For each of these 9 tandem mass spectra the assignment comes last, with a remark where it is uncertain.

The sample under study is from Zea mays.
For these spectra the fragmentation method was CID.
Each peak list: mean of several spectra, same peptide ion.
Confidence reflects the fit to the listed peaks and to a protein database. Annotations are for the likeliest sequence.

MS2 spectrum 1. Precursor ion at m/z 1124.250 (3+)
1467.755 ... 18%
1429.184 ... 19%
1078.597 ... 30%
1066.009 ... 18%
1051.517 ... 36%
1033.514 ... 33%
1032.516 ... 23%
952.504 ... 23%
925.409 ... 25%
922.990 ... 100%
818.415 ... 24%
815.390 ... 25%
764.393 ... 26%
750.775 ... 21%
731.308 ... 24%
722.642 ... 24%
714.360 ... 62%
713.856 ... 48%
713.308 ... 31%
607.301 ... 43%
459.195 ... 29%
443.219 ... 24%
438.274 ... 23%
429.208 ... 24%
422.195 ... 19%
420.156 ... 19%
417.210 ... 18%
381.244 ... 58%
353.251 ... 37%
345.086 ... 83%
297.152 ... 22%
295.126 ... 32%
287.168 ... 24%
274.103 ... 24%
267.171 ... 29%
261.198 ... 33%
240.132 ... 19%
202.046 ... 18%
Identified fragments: y(19)++ at 922.990, b(4) at 443.219, b(6) at 731.308, b(3)-H2O at 297.152, b(6)-H2O at 713.308, a(3) at 287.168
Candidates, best first:
- NLSQQC[Carbamidomethyl]LNALAN[Deamidated]VVPGLIGGSADLASSNMTLLK, probability 25%
- NLSQQC[Carbamidomethyl]LN[Deamidated]ALANVVPGLIGGSADLASSNMTLLK, probability 20%
- NLSQQC[Carbamidomethyl]LNALANVVPGLIGGSADLASSN[Deamidated]MTLLK, probability 10%
- another sequence or form, probability 45%

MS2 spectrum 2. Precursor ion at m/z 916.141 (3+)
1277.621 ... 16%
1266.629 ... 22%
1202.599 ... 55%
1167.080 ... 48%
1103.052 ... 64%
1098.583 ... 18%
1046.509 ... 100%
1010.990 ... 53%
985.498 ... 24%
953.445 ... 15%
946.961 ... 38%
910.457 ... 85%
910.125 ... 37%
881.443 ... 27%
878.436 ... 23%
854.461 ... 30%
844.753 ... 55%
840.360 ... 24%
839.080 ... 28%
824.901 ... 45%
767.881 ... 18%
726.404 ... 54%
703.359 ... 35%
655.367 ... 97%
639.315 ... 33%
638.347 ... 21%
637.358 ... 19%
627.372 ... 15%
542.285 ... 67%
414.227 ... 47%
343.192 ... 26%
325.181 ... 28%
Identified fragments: y(7) at 840.360, y(8) at 953.445, y(11) at 1277.621, y(11)++ at 639.315, y(12)++ at 703.359, y(13)++ at 767.881, y(14)++ at 824.901, y(15)++ at 881.443, y(16)++ at 946.961, y(17)++ at 1010.990, y(18)++ at 1046.509, y(19)++ at 1103.052, y(20)++ at 1167.080, y(21)++ at 1202.599, y(22)++ at 1266.629, y(22)+++ at 844.753, y(23)+++ at 878.436, b(3) at 343.192, b(4) at 414.227, b(5) at 542.285, b(6) at 655.367, b(7) at 726.404, b(8) at 854.461, b(9) at 985.498, b(10) at 1098.583, b(3)-H2O at 325.181, b(6)-H2O at 637.358, b(6)-NH3 at 638.347, a(6) at 627.372, precursor-H2O+++ at 910.125, precursor-NH3+++ at 910.457
Candidates, best first:
- LTQAQLAQMINEKPQVIQEYESGK, probability 99%
Calculated monoisotopic mass: 2745.4007 Da
Residues the ladder does not order: P14-V16, Q18-K24

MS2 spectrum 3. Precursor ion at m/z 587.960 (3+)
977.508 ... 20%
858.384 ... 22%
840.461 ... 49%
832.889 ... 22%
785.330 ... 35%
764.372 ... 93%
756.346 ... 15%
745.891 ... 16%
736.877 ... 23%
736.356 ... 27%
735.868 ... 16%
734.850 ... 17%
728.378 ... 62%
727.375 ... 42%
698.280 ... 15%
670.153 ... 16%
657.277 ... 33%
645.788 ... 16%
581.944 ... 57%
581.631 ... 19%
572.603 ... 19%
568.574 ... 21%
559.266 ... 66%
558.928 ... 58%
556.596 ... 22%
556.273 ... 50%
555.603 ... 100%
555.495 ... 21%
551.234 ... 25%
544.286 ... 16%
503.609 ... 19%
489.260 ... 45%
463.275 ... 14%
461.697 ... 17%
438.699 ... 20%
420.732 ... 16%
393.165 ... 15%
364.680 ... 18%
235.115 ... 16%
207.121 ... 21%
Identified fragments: y(7) at 727.375, y(8) at 840.461, y(8)++ at 420.732, y(9) at 977.508, y(9)++ at 489.260, y(14)++ at 735.868, y(15)++ at 764.372, y(16)++ at 832.889, y(16)+++ at 555.603, b(2) at 235.115, b(7) at 657.277, b(8) at 785.330, b(8)++ at 393.165, b(9)++ at 461.697, y(10)-H2O++ at 544.286, a(2) at 207.121, precursor-H2O+++ at 581.944
Candidates, best first:
- PHGGGNHQHIGHASTVR, probability 90%
Calculated monoisotopic mass: 1760.8567 Da
Residues the ladder does not order: G4-H7, G11-R17

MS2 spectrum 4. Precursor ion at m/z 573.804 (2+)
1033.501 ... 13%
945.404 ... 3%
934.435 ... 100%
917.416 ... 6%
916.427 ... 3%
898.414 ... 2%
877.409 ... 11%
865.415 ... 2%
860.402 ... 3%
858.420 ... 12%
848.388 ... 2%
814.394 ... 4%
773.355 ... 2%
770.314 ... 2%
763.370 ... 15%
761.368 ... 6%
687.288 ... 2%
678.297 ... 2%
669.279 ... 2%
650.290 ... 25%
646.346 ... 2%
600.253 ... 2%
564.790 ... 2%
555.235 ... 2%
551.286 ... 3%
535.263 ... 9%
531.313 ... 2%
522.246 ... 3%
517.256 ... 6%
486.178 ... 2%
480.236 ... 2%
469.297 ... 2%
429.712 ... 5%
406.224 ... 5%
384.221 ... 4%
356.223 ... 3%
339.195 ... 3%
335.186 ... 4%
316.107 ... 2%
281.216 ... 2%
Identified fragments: y(3) at 335.186, y(4) at 406.224, y(5) at 535.263, y(6) at 650.290, y(7) at 763.370, y(8) at 877.409, y(9) at 934.435, y(10) at 1033.501, y(10)++ at 517.256, b(4) at 384.221, y(8)-NH3 at 860.402, y(9)-H2O at 916.427, y(9)-NH3 at 917.416, a(4) at 356.223, precursor-H2O++ at 564.790, int(DEA) at 316.107
Candidates, best first:
- LVGNIDEASTK, probability 99%
Calculated monoisotopic mass: 1145.5928 Da
Residues the ladder does not order: S9-K11

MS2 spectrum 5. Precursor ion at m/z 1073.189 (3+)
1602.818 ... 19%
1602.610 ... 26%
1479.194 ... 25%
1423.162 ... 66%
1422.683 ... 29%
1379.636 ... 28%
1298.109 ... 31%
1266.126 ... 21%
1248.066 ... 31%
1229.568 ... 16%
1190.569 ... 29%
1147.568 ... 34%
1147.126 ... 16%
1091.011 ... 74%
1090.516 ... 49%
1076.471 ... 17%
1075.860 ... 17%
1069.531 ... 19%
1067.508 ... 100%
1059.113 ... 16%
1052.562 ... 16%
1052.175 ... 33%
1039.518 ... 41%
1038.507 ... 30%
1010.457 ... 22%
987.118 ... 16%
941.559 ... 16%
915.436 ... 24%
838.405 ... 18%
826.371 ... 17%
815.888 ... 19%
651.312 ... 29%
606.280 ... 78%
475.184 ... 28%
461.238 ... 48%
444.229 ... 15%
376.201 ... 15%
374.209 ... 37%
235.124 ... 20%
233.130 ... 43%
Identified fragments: y(6) at 651.312, y(20)++ at 1090.516, y(22)++ at 1190.569, y(23)++ at 1248.066, y(26)++ at 1422.683, y(27)++ at 1479.194, b(3) at 374.209, b(4) at 461.238, b(7) at 838.405, b(9) at 1038.507, b(5)-H2O at 606.280, a(2) at 233.130, precursor-NH3+++ at 1067.508, y(20)++ M+1 at 1091.011, y(26)++ M+1 at 1423.162
Candidates, best first:
- M[Oxidation]LISYVDSLPTGDEHGLFYALDLGGTNFR, probability 90%
Calculated monoisotopic mass: 3216.5438 Da
Residues the ladder does not order: M1-L2, Y5-V6, S8-L9, P10-L23, G24-R29

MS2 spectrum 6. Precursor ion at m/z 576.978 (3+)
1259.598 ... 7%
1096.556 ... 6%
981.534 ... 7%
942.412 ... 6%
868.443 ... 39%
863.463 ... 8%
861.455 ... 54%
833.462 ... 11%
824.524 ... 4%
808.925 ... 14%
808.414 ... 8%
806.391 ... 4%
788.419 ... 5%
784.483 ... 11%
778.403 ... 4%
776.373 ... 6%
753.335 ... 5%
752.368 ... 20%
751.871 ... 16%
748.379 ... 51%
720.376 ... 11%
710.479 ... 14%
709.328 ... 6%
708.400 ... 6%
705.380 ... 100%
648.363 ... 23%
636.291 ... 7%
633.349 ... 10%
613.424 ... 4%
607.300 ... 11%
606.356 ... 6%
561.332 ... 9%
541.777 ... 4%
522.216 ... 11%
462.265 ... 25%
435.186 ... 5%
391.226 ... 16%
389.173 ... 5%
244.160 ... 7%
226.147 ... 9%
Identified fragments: y(2) at 244.160, y(3) at 391.226, y(4) at 462.265, y(5) at 561.332, y(6) at 648.363, y(7) at 705.380, y(8) at 868.443, y(9) at 981.534, y(10) at 1096.556, y(11) at 1259.598, y(13)++ at 751.871, y(14)++ at 808.414, b(5) at 633.349, b(6) at 748.379, b(7) at 861.455, a(6) at 720.376, a(7) at 833.462, int(DKYD) at 522.216, y(13)++ M+1 at 752.368, y(14)++ M+1 at 808.925
Candidates, best first:
- LIDKYDLYGSVAFPK, probability 99%
Calculated monoisotopic mass: 1727.9134 Da
Residues the ladder does not order: D3-K4, P14-K15

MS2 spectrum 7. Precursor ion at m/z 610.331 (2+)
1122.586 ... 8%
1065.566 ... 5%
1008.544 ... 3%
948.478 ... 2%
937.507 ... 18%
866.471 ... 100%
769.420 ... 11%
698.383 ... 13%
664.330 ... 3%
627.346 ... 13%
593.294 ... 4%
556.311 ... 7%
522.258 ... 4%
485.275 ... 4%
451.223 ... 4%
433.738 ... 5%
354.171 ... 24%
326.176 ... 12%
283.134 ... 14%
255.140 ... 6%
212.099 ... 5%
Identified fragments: y(5) at 485.275, y(6) at 556.311, y(7) at 627.346, y(8) at 698.383, y(9) at 769.420, y(10) at 866.471, y(10)++ at 433.738, y(11) at 937.507, y(12) at 1008.544, y(13) at 1065.566, y(14) at 1122.586, b(3) at 212.099, b(4) at 283.134, b(5) at 354.171, b(6) at 451.223, b(7) at 522.258, b(8) at 593.294, b(9) at 664.330, b(13) at 948.478, y(2)-NH3 at 255.140, y(3)-NH3 at 326.176
Candidates, best first:
- PGGAAPAAAAAAAPR, probability 99%
Calculated monoisotopic mass: 1218.6469 Da
Residues the ladder does not order: P14-R15

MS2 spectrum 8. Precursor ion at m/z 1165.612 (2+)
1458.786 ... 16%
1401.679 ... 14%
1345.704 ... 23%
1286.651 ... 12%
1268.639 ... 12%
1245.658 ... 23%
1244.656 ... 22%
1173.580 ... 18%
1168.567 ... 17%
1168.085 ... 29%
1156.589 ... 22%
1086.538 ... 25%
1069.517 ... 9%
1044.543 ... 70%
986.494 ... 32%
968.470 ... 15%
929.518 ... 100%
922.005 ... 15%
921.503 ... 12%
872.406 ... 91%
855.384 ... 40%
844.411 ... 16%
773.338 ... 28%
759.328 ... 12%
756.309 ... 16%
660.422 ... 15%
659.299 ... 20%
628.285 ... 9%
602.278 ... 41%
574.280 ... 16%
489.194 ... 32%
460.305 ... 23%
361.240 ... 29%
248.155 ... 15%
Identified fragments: y(2) at 248.155, y(3) at 361.240, y(4) at 460.305, y(6) at 660.422, y(9) at 929.518, y(10) at 1044.543, y(12) at 1244.656, y(13) at 1345.704, y(14) at 1458.786, y(18)++ at 921.503, b(4) at 489.194, b(5) at 602.278, b(6) at 659.299, b(7) at 773.338, b(8) at 872.406, b(10) at 1086.538, b(12) at 1286.651, b(13) at 1401.679, b(7)-NH3 at 756.309, b(8)-NH3 at 855.384, b(9)-NH3 at 968.470, b(10)-NH3 at 1069.517, b(12)-H2O at 1268.639, a(5) at 574.280, a(8) at 844.411, precursor-H2O++ at 1156.589, y(18)++ M+1 at 922.005, y(12) M+1 at 1245.658
Candidates, best first:
- MLDEIGNVLTSLDPGDSIVITK, probability 99%
Calculated monoisotopic mass: 2329.2087 Da
Residues the ladder does not order: M1-E4, S11-L12, P14-D16, S17-I18, T21-K22

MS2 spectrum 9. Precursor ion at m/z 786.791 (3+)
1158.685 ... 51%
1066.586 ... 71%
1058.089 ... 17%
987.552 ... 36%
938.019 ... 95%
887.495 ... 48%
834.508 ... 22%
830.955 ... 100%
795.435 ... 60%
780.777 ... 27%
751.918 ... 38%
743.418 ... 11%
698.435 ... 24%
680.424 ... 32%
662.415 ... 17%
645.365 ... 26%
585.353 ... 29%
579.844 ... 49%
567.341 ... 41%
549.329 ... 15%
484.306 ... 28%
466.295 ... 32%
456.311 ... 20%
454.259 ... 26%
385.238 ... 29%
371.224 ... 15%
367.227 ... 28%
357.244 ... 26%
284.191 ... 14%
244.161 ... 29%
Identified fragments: y(2) at 244.161, y(3) at 357.244, y(7) at 834.508, y(10) at 1158.685, y(10)++ at 579.844, y(11)++ at 645.365, y(14)++ at 751.918, y(15)++ at 795.435, y(16)++ at 830.955, y(17)++ at 887.495, y(18)++ at 938.019, y(19)++ at 987.552, y(21)++ at 1066.586, b(3) at 284.191, b(4) at 385.238, b(5) at 484.306, b(6) at 585.353, b(7) at 698.435, b(21)++ at 1058.089, b(4)-H2O at 367.227, b(5)-H2O at 466.295, b(6)-H2O at 567.341, b(7)-H2O at 680.424, a(5) at 456.311, precursor-H2O+++ at 780.777, int(LGTV) at 371.224
Candidates, best first:
- LLGTVTIASGGVMPNIHNLLLPK, probability 99%
Calculated monoisotopic mass: 2357.3505 Da
Residues the ladder does not order: G10-V12, P14-I16, H17-L20, P22-K23